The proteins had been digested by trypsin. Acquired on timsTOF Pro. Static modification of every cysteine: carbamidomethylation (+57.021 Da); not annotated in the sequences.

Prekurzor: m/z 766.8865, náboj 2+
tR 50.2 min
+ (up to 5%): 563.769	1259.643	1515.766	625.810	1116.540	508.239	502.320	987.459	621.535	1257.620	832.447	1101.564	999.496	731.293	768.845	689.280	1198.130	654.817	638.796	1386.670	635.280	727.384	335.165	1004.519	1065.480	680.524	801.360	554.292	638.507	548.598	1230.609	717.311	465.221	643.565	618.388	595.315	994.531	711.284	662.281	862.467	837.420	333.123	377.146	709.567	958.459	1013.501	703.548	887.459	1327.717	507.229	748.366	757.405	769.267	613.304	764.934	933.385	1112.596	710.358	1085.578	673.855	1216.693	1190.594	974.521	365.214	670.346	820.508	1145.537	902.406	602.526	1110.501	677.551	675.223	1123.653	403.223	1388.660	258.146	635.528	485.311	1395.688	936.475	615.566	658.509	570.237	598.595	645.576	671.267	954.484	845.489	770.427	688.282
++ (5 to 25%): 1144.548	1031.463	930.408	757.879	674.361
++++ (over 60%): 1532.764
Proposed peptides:
* ADRSEELETLLEK, probability 99%
Modified residues: none
Theoretical neutral mass: 1531.7730 Da
Precursor mass error: -9.5 ppm
Intensity explained: 54%
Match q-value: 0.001
Neutral mass: 1531.758 Da
Order not fixed by the main ion series: A1-D2, S4-E5
Peak assignments:
- 258.146: y2-H2O
- 502.320: y4
- 507.229: b9-H2O++
- 563.769: b10-H2O++
- 671.267: b6-NH3
- 673.855: y11++
- 688.282: b6
- 757.879: parent-H2O++
- 801.360: b7
- 845.489: y7
- 930.408: b8
- 974.521: y8
- 1031.463: b9
- 1085.578: y9-H2O
- 1116.540: a10
- 1144.548: b10
- 1190.594: y10
- 1257.620: b11
- 1386.670: b12
- 1532.764: parent